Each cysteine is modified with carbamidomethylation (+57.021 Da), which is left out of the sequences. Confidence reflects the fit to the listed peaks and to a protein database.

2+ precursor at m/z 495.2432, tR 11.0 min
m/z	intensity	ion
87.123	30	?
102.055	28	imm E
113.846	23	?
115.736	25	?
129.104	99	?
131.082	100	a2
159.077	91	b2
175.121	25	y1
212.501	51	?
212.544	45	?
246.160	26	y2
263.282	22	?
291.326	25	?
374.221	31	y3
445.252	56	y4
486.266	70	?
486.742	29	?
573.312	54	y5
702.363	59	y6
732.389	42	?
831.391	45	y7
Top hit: SAEEQAQAR
Assignment confidence: high, 99%
Alternative assignments: none in contention
Modified residues: none
Elemental formula: C38H64N14O17
Theoretical neutral mass: 988.4574 Da
Precursor error: +14.6 ppm
Intensity explained: 53%
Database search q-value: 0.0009
Species: Homo sapiens
Precursor neutral mass: 988.472 Da

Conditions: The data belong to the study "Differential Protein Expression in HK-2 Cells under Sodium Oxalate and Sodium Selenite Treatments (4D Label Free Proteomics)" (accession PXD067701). The sample was prepared from Homo sapiens. Sample conditions: strain: HK-2; material: cells. The proteins underwent trypsin digestion. Instrument = Q Exactive; fragmentation = HCD.